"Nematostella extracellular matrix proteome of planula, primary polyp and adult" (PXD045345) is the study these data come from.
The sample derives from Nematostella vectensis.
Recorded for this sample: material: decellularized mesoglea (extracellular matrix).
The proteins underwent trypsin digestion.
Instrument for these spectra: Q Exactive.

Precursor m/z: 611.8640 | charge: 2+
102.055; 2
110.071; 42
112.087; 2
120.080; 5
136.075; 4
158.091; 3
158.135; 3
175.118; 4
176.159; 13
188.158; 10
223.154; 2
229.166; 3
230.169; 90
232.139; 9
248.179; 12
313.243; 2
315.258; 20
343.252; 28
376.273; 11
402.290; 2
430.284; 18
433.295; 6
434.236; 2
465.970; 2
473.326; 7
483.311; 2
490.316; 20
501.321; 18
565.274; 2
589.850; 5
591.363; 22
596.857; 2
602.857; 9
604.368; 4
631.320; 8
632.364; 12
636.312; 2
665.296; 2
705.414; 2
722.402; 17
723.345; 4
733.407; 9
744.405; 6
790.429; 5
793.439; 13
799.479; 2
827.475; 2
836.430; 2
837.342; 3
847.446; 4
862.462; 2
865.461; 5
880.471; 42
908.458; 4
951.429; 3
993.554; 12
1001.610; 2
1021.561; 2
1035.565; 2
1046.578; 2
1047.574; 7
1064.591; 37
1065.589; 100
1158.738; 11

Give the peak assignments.
376.273 is y1 +K(+229.16), 433.295 is y2 +G, 490.316 is y3 +G, 591.363 is y4 +T, 722.402 is y5 +M, 793.439 is y6 +A, 880.471 is y7 +S, 343.252 is b1 +(+229.16)-L, 430.284 is b2 +S, 501.321 is b3 +A, 632.364 is b4 +M, 733.407 is b5 +T, 790.429 is b6 +G, 847.446 is b7 +G, 862.462 is y7-H2O, 483.311 is b3-H2O, 315.258 is a1, 402.290 is a2, 473.326 is a3, 604.368 is a4, 705.414 is a5, 602.857 is p-H2O++, 230.169 is whole tag

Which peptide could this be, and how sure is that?
(+229.16)-LSAMTGGK(+229.16) (secure)

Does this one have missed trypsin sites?
No.